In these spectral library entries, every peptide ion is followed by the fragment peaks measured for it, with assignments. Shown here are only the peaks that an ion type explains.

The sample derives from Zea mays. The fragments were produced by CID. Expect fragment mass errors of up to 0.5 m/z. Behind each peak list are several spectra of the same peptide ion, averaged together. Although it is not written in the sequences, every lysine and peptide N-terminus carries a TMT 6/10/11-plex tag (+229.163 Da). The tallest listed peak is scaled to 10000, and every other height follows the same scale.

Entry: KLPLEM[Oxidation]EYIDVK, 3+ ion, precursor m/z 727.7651
294.49 814 b1^2
376.32 3794 y1
377.14 707 y1+i
455.89 2268 b4^2
475.40 10000 y2
476.40 945 y2+i
520.34 5996 b5^2
587.44 1094 b1
590.44 4243 y3
593.99 854 b6^2
740.01 2109 b8^2
796.79 1566 b9^2
853.97 3640 b10^2
866.49 1847 y5
903.53 1189 b11^2
1039.72 854 b5
Conf.: very high, 99%

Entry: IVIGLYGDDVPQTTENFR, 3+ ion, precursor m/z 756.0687
322.24 490 y2
414.41 210 a2
436.27 913 y3
442.39 422 b2
496.90 9165 y8^2
546.39 509 y9^2
555.50 522 b3
565.33 964 y4
588.26 946 b9^2
629.05 430 b10-18^2
637.77 3948 b10^2
666.49 809 y5
667.63 238 y5+i
707.47 212 b5-18
725.53 2588 b5
726.60 386 b5+i
767.49 873 y6
801.04 569 b13^2
842.37 826 b14-18^2
888.56 1287 b6
889.57 284 b6+i
895.50 271 y7
945.57 320 b7
974.55 642 y8-18
975.44 368 y8-18+i
992.49 10000 y8
993.66 1829 y8+i
1046.58 1293 b17^2
1060.63 211 b8
1175.76 2360 b9
1176.80 351 b9+i
1274.69 5718 b10
1275.75 1376 b10+i
Conf.: very high, 99%

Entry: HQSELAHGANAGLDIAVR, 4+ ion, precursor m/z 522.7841
458.37 4612 y4
468.41 9697 b12^3
573.37 10000 y5
574.42 1835 y5+i
580.89 1255 b9^2
582.28 686 b3
637.83 3120 b10^2
664.37 485 b11-18^2
673.59 3499 b11^2
758.60 4653 b13^2
814.46 258 y8
908.17 395 b16^2
928.52 248 y9
Conf.: very high, 99%

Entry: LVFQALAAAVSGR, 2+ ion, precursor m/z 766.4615
343.34 7495 b1
442.29 9141 b2
443.45 1992 b2+i
560.41 1719 y6
561.50 2003 a3
589.50 4675 b3
590.42 1562 b3+i
631.53 6021 y7
689.62 1633 a4
699.55 1582 b4-18
717.54 5459 b4
718.46 2214 b4+i
788.72 7563 b5
815.76 7646 y9
901.64 3120 b6
943.58 4429 y10
944.62 3035 y10+i
972.66 2510 b7
1043.59 1766 b8
1090.57 10000 y11
1091.65 6934 y11+i
1114.61 2625 b9
1189.57 7266 y12
1190.67 6367 y12+i
Conf.: very high, 99%